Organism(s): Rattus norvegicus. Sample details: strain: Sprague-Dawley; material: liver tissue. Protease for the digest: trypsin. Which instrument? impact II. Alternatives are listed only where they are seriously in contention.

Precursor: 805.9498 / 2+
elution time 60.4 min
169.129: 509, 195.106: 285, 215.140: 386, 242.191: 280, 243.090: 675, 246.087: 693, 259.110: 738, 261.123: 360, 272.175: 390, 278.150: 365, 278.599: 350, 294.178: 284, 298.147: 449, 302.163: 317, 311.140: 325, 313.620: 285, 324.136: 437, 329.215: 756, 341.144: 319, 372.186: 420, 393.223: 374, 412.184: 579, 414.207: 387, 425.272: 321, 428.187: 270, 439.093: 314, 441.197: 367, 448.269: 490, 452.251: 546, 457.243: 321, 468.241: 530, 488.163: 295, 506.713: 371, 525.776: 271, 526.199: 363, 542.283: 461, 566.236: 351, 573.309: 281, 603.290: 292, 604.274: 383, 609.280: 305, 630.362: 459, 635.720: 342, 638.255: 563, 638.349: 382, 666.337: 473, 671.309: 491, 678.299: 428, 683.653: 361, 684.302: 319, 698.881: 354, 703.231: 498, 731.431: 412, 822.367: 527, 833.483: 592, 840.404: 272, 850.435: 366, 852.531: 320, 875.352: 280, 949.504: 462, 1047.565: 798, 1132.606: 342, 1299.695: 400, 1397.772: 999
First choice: TLPPAISAEPSVTLSK (very likely, 90%)
Chemical formula: C72H123N17O24
Error: -4.7 ppm
Share of listed intensity explained: 13%
Bonds covered: 4 of 15
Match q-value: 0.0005
Stretches of unproven order: T1-L2, P4-E9, P10-V12, T13-K16
Matched peaks:
- b2, 215.140
- b3-H2O, 294.178
- y3-H2O, 329.215
- y4, 448.269
- y9-H2O++, 457.243
- y14++, 698.881
- y7, 731.431
- y13, 1299.695